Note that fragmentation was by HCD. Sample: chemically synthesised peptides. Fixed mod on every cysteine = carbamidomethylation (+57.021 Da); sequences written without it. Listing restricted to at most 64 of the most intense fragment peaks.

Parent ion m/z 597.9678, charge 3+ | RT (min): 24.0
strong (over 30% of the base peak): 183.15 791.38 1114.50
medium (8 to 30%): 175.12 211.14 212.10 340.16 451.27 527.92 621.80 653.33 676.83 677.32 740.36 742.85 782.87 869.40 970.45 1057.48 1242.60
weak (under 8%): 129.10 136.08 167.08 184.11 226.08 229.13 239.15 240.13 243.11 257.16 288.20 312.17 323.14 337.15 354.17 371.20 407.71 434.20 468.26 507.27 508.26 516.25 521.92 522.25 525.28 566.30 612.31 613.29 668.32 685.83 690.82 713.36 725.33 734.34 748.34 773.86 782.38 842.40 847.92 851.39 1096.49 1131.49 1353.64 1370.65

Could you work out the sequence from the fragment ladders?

The neutral mass of the precursor (m/z 597.9678, 3+) is 1790.882 Da.

We read the y series from the C-terminus, starting from water plus a proton (19.018):
y1 175.12: +156.10 = R
y2 288.20: +113.08 = L/I
y3 451.27: +163.07 = Y
y5 653.33: +202.06 = a gap that could be A + M, or D + S
y6 740.36: +87.03 = S
y7 869.40: +129.04 = E
y8 970.45: +101.05 = T
y9 1057.48: +87.03 = S
y10 1114.50: +57.02 = G
y11 1242.60: +128.10 = K
y12 1370.65: +128.05 = Q
Spacing between the final y ion and MH+: 421.24 = residues not identified by this step

Reading, N- to C-terminus: <gap 421.24>QKGSTES<gap 202.06>YLR (unresolved stretches are given as masses). L = Leu or Ile.

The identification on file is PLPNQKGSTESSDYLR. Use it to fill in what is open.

- PLPN: calculated 421.233, observed 421.24
- SD: calculated 202.059, observed 202.06
Whole peptide: calculated 1790.880 Da, measured 1790.882.

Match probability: 99%
Peak annotations: a2+ 183.15 | y14++ 791.38 | y10+ 1114.50 | y6+ 740.36 | b2+ 211.14 | y3+ 451.27 | int PN 212.10 | int PNQ 340.16 | y11+ 1242.60 | y14-NH3++ 782.87 | y13++ 742.85 | y9+ 1057.48 | y12-NH3++ 677.32 | y7+ 869.40 | y8+ 970.45 | y11++ 621.80 | y5+ 653.33 | y1+ 175.12 | y14+++ 527.92 | y12-H2O++ 676.83 | int NQ 243.11 | int PNQK 468.26 | y14-H2O++ 782.38 | y12+ 1370.65 | y12++ 685.83 | y10-H2O+ 1096.49 | y13-NH3++ 734.34 | y15++ 847.92 | int PNQKG 525.28 | int QK 257.16 | y2+ 288.20 | int PN-CO 184.11 | y11-NH3++ 613.29 | y12-NH3+ 1353.64 | y7-H2O+ 851.39 | imm Y 136.08 | int NQK 371.20